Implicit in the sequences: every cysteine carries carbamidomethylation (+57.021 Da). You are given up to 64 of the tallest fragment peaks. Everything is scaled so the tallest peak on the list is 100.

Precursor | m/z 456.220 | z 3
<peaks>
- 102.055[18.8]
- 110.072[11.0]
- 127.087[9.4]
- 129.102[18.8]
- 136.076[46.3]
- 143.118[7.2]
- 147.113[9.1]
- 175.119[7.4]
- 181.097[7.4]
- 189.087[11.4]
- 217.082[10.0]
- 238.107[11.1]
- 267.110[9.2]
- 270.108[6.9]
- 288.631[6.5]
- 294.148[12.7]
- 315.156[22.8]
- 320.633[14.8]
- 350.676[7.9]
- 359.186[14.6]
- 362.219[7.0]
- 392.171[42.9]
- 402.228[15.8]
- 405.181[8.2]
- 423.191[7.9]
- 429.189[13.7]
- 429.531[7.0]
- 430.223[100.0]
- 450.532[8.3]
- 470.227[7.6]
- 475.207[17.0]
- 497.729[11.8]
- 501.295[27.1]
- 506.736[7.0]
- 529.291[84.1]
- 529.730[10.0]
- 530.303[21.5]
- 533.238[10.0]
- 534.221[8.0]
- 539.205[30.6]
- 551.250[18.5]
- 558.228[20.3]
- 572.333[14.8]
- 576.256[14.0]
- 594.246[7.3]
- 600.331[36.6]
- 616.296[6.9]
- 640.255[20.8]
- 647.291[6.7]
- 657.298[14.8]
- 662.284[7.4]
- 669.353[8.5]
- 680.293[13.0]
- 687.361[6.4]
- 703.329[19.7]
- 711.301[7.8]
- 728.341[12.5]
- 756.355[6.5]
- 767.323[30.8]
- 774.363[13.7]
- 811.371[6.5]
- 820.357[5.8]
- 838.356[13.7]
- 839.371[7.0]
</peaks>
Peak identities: 430.22 (b4), 529.29 (b5), 600.33 (b6), 767.32 (y6), 501.30 (a5), 703.33 (y6-CH4SO), 129.10 (y1-H2O), 102.06 (immonium E), 551.25 (y4), 402.23 (a4), 572.33 (a6), 359.19 (b3), 774.36 (y7-CH4SO), 838.36 (y7), 680.29 (y5), 294.15 (y2), 533.24 (y4-H2O), 147.11 (y1), 669.35 (b7-H2O), 405.18 (y3-H2O), 534.22 (y4-NH3), 423.19 (y3), 662.28 (y5-H2O), 616.30 (y5-CH4SO), 687.36 (b7), 820.36 (y7-H2O)
Sequences that fit:
1. RAMAVASEQEM[Oxidation]K	0.99
Mods: oxidation on M11
Chemical formula: C54H95N17O20S2
Calculated mass: 1365.6381 Da
Matched intensity: 52%
Measured neutral mass: 1365.638 Da
Probably co-isolated: YQHEVATM[Oxidation]GCR/3 at m/z 456.53, with 175.12 (y1), 392.17 (y3), 429.19 (b3), 539.21 (y4), 558.23 (b4), 640.26 (y5), 657.30 (b5), 728.34 (b6)

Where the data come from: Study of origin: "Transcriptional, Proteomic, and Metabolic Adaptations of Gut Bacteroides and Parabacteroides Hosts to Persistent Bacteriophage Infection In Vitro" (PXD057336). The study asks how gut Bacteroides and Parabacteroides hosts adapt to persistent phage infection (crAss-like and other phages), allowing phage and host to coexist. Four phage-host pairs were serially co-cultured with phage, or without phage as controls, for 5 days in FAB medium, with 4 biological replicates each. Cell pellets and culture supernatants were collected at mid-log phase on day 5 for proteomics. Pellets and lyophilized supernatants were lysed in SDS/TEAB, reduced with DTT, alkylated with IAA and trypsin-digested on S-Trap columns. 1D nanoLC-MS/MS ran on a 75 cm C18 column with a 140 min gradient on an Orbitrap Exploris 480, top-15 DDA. Cleaved with trypsin. The fragmentation method was HCD, and the measurements were made on Orbitrap Exploris 480.